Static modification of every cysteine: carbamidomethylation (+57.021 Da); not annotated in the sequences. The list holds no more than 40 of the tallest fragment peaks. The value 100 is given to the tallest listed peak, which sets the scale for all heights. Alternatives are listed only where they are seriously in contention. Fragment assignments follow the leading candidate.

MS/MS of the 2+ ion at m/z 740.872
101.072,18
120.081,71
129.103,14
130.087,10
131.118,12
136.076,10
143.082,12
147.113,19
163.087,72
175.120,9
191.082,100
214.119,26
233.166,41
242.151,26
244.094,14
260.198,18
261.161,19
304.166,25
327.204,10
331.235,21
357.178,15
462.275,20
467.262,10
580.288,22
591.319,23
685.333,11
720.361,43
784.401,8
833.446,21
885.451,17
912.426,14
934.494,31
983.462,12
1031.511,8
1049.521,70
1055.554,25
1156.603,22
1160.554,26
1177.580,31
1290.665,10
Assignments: Q immonium (101.072) | F immonium (120.081) | y1-H2O (129.103) | y1-NH3 (130.087) | y1 (147.113) | a1 (163.087) | b1 (191.082) | LQ internal (242.151) | QD internal (244.094) | y2 (260.198) | b2 (304.166) | y3 (331.235) | LQD internal (357.178) | y4 (462.275) | y10-H2O++ (580.288) | y5 (591.319) | y6 (720.361) | y7 (833.446) | y8 (934.494) | y9-H2O (1031.511) | y9 (1049.521) | y10-NH3 (1160.554) | y10 (1177.580) | y11 (1290.665)
Top hit: [Carbamyl]-FLQDTIEEMALK
Reliability: 0.99
Modifications: carbamylation on the N-terminus; Formula: C65H105N15O22S; Share of listed intensity explained: 74%; Backbone bonds with an ion: 11 of 11; Protein: Mitochondrial proton/calcium exchanger protein (LETM1, O95202); Measured neutral mass: 1479.729 Da; Order not fixed by the main ion series: none

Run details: The sample derives from Homo sapiens. Recorded for this sample: material: bladder tissue; method: LC-MS/MS, Q Exactive HF. Peptides were generated by digestion with trypsin. Note that fragmentation was by HCD.